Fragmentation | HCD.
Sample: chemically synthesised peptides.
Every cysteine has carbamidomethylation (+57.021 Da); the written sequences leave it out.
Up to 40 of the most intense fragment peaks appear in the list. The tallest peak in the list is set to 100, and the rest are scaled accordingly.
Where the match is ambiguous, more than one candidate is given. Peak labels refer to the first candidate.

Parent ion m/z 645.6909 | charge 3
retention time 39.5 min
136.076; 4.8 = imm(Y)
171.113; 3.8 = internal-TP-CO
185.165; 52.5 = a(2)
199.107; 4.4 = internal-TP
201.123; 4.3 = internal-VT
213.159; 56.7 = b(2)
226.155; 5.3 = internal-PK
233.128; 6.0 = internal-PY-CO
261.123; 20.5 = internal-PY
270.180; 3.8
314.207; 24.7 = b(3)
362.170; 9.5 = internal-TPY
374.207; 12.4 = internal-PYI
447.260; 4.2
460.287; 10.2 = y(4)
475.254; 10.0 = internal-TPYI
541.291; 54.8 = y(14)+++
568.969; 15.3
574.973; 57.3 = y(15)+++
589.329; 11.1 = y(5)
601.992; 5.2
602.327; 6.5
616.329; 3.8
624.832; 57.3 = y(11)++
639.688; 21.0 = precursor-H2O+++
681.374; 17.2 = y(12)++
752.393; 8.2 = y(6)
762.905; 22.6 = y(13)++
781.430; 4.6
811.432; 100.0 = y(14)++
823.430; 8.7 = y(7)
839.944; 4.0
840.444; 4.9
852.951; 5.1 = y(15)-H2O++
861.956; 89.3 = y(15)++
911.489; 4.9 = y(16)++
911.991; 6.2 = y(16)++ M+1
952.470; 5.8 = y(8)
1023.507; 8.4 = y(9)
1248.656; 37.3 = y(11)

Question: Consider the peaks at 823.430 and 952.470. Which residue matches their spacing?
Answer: Here the gap is 129.040, a match for glutamate (E) with its residue mass of 129.043.

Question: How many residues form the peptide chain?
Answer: A total of 17 residues.

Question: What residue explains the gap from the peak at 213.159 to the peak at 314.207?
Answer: Gap: 101.048 | Match: threonine (T) | Residue mass: 101.048

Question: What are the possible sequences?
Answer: {"LVTPYIPKAEAYESVVR": 0.99}